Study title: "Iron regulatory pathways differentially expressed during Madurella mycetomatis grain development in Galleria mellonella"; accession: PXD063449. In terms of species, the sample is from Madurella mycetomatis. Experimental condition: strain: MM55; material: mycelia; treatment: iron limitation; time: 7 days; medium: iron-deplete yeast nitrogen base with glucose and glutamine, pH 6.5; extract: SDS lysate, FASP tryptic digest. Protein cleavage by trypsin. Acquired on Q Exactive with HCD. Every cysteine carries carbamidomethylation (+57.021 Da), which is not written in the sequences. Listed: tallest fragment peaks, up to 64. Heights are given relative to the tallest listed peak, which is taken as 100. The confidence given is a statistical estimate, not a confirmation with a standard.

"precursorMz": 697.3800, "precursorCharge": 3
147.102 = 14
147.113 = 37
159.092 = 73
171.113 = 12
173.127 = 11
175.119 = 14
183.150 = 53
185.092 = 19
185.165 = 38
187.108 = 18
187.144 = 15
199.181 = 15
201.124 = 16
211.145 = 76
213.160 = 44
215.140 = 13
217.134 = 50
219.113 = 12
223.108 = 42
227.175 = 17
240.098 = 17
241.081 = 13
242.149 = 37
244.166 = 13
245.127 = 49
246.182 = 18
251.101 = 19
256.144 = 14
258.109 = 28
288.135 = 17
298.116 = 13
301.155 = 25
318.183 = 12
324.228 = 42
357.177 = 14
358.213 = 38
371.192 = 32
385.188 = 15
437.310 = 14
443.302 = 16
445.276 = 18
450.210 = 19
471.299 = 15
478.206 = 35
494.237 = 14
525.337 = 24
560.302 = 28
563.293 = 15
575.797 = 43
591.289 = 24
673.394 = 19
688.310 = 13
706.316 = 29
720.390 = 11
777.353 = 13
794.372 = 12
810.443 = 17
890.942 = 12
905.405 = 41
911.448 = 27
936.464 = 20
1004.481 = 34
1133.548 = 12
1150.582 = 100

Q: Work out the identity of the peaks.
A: [(147.113, "y(1) +K"), (246.182, "y(2) +V"), (445.276, "y(4) +AQ"), (560.302, "y(5) +D"), (673.394, "y(6) +I"), (810.443, "y(7) +H"), (1150.582, "y(11)"), (575.797, "y(11) 2+"), (245.127, "b(2) +FP"), (358.213, "b(3) +L"), (471.299, "b(4) +L"), (1133.548, "y(11)-NH3"), (217.134, "a(2)"), (443.302, "a(4)"), (324.228, "int. PLL"), (357.177, "int. QEV"), (371.192, "int. LQE"), (437.310, "int. PLLL"), (478.206, "int. PGGEH"), (591.289, "int. PGGEHI")]

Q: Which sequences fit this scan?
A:
- FPLLLQEVPGGEHIDAQVK, probability 99%